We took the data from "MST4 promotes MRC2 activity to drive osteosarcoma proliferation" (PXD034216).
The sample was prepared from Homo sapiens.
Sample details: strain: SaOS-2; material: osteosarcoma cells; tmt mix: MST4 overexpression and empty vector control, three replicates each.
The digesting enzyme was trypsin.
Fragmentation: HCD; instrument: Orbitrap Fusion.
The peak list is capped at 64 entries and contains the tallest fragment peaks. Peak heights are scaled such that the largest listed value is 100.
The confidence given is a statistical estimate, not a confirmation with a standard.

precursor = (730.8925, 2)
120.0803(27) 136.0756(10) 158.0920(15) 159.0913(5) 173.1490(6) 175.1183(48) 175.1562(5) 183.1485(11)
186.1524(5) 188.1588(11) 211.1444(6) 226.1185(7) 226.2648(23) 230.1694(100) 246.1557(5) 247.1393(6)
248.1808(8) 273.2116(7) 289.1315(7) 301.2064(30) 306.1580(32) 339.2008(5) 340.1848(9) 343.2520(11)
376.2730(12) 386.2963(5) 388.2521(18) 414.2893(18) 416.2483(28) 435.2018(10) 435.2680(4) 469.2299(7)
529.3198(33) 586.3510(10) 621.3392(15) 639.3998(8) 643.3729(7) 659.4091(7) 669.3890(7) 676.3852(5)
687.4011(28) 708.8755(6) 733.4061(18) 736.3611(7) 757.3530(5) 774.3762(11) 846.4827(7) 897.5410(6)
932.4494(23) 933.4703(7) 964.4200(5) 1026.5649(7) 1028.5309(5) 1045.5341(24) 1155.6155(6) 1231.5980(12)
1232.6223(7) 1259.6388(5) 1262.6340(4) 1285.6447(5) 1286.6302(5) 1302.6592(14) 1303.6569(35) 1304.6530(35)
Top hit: [+229.1629]-WLGTPIEEMR
How sure: 99%
Elemental formula: C63[13C]4H106N15[15N]O18S
Calculated monoisotopic mass: 1459.7696 Da
Matched intensity: 47%
Bond coverage: 8 of 9
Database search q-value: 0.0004
Taxon: Homo sapiens
Stretches of unproven order: P5-I6
Ion assignments: y1-NH3 (158.09), immonium W (159.09), y1 (175.12), cleaved tag (230.17), y2-NH3 (289.13), y2 (306.16), int(PIE) (340.18), a1 (388.25), b1 (416.25), y3 (435.20), int(PIEE) (469.23), b3 (586.35), a4 (659.41), b4-H2O (669.39), b4 (687.40), y6-NH3 (757.35), y6 (774.38), b6 (897.54), y8 (932.45), b7 (1026.56), y9 (1045.53), b8 (1155.62)